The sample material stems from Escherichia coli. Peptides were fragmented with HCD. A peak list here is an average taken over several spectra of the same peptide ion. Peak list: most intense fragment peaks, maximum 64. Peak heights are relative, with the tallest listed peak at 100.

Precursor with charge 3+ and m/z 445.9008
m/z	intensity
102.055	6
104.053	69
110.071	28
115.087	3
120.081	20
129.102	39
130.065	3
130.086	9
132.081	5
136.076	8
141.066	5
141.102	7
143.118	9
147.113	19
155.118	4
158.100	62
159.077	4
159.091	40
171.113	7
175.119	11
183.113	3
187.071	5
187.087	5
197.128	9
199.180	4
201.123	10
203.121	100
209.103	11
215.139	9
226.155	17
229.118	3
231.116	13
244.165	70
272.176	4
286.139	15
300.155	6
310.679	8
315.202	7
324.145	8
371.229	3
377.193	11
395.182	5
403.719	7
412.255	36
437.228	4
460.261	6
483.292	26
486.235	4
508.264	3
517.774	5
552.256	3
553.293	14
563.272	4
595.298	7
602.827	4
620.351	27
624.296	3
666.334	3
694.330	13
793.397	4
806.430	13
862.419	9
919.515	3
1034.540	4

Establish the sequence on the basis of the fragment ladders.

Precursor neutral mass is 1334.681 Da (m/z 445.9008, charge state 3+).

With water plus a proton (19.018) as the starting point, the y ladder from the C-terminus reads:
y1 147.113: +128.095 = K
y2 244.165: +97.052 = P
y3 315.202: +71.037 = A
y4 412.255: +97.053 = P
y5 483.292: +71.037 = A
y6 620.351: +137.059 = H
y7 806.430: +186.079 = W
y8 919.515: +113.085 = L/I
y9 1034.540: +115.025 = D
From the final y ion to the whole peptide (MH+): 301.15 = a gap (residues unknown)

Result: (301.15 Da)DLWHAPAPK, incomplete where a mass is shown. Leu and Ile weigh the same, so both are written L.

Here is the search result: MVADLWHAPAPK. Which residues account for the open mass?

301.15: MVA, 301.146 by calculation
The peptide's calculated mass is 1334.681 Da.

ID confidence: very high, 99%
Ions assigned: 147.113 [y1]; 244.165 [y2]; 315.202 [y3]; 412.255 [y4]; 483.292 [y5]; 620.351 [y6]; 310.679 [y6(2+)]; 806.430 [y7]; 403.719 [y7(2+)]; 919.515 [y8]; 460.261 [y8(2+)]; 1034.540 [y9]; 517.774 [y9(2+)]; 553.293 [y10(2+)]; 602.827 [y11(2+)]; 231.116 [b2]; 595.298 [b11(2+)]; 129.102 [y1-H2O]; 130.086 [y1-NH3]; 226.155 [y2-H2O]; 203.121 [a2]; 143.118 [int(VA-CO)]; 159.077 [int(AD-CO)]; 171.113 [int(VA)]; 187.071 [int(AD)]; 201.123 [int(DL-CO)]; 209.103 [int(HA)]; 229.118 [int(DL)]; 286.139 [int(VAD)]; 300.155 [int(ADL)]; 324.145 [int(WH)]; 377.193 [int(HAPA)]; 395.182 [int(WHA)]; 437.228 [int(LWH)]; 486.235 [int(ADLW)]; 508.264 [int(LWHA)]; 552.256 [int(DLWH)]; 104.053 [M immonium]; 110.071 [H immonium]; 159.091 [W immonium]